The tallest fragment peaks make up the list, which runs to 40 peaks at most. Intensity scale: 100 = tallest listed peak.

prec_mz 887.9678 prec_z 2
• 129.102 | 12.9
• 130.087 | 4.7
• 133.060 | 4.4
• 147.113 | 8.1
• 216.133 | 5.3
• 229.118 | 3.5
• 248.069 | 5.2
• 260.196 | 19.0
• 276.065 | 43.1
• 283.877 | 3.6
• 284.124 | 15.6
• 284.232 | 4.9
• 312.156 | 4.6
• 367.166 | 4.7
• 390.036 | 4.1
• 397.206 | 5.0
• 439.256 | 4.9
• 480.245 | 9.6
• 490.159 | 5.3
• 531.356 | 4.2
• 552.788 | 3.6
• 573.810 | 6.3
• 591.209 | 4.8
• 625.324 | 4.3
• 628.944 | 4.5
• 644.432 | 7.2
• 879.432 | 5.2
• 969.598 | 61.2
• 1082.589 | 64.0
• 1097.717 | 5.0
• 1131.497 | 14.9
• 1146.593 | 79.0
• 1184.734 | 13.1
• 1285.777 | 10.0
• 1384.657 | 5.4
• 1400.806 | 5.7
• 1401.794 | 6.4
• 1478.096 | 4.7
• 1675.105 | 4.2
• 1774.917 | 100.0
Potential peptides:
* DC(cam)VDTSKPIDIASLIK (0.99)
Modifications: carbamidomethylation on C2; Elemental formula: C76H131N19O27S; Calculated monoisotopic mass: 1773.9183 Da; Explained intensity: 57%; Cleavages seen: 9 of 15; Order taken from the database: D1-C2, S6-K7, P8-D10, A12-L14
Peak identities:
mz,ion
147.113,y(1)
260.196,y(2)
531.356,y(5)
644.432,y(6)
969.598,y(9)
1184.734,y(11)
1285.777,y(12)
1400.806,y(13)
276.065,b(2)
490.159,b(4)
591.209,b(5)
1131.497,b(10)
129.102,y(1)-H2O
130.087,y(1)-NH3
1384.657,b(13)-H2O
248.069,a(2)
1774.917,p
439.256,PIDI internal

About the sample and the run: The study covers Spodoptera frugiperda and Trichoplusia ni. The sample: strain: High Five; material: cells; extract: tryptic peptides, high pH reversed-phase prefractionated; method: MaxQuant Andromeda peak list, HCD FTMS. Protease: trypsin. Fragment peaks have been charge-reduced to 1+ wherever their charge could be determined.